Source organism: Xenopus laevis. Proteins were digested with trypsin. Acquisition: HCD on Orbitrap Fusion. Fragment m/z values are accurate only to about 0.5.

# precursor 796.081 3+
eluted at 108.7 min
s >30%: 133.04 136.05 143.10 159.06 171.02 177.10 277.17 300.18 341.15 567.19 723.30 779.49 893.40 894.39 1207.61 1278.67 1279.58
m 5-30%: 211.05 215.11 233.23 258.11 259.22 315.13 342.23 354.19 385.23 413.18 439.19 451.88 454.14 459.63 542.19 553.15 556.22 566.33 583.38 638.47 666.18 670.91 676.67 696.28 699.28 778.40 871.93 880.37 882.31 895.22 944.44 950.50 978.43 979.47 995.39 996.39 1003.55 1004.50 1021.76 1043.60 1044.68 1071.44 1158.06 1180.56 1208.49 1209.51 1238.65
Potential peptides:
- AVEIEPDQLLAWQGLGNLYEK: secure
Molecular formula: C109H168N26O34
Calculated monoisotopic mass: 2385.2216 Da
Matched intensity: 42%
Cleavages seen: 13 of 20
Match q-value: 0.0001
Measured neutral mass: 2385.221 Da
Peak labels: 136.05 Y immonium, 143.10 a2, 159.06 W immonium, 171.02 b2, 258.11 y2-H2O, 300.18 b3, 385.23 a4, 413.18 b4, 439.19 y3, 542.19 b5, 666.18 y5, 696.28 y12(2+), 723.30 y6, 882.31 b8, 893.40 y8, 894.39 y8+i, 978.43 b9-NH3 or y17-H2O(2+), 995.39 b9, 1003.55 y9-H2O, 1158.06 y20(2+), 1207.61 y10, 1208.49 y10+i, 1278.67 y11